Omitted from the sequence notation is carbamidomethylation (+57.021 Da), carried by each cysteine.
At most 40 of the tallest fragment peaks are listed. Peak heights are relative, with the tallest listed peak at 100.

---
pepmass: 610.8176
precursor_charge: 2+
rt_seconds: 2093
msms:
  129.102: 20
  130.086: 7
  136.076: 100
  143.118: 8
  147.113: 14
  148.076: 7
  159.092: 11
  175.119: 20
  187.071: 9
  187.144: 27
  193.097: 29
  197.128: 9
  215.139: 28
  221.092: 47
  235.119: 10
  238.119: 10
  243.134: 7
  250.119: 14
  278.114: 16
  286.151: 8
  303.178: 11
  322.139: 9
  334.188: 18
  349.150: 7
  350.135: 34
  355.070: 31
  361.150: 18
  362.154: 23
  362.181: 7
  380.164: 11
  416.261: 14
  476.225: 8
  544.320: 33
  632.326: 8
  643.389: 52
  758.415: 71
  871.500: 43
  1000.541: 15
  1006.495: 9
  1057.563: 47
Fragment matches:
ion	m/z
y1 +R	175.119
y2 +Q	303.178
y3 +I	416.261
y4 +Q	544.320
y5 +V	643.389
y6 +D	758.415
y7 +L	871.500
y8 +E	1000.541
y9 +G	1057.563
b2 +YG	221.092
b3 +E	350.135
y2-NH3	286.151
a2	193.097
a3	322.139
int(GE)	187.071
int(EL-CO)	215.139
int(EL)	243.134
immonium Y	136.076
Interpretation: YGELDVQIQR
Confidence: 99%
Lower-ranked matches: none in contention
Mods: none | Precursor mass error: +0.8 ppm | Cleavages seen: 9 of 9

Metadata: Biological source: Homo sapiens. Experimental condition: clinical group: histologically normal; time: adult; material: monocytes; extract: basic reversed-phase peptide fractionation; method: basic reversed-phase fractionation, LTQ Orbitrap Elite; fraction: 19. Peptides were fragmented with HCD.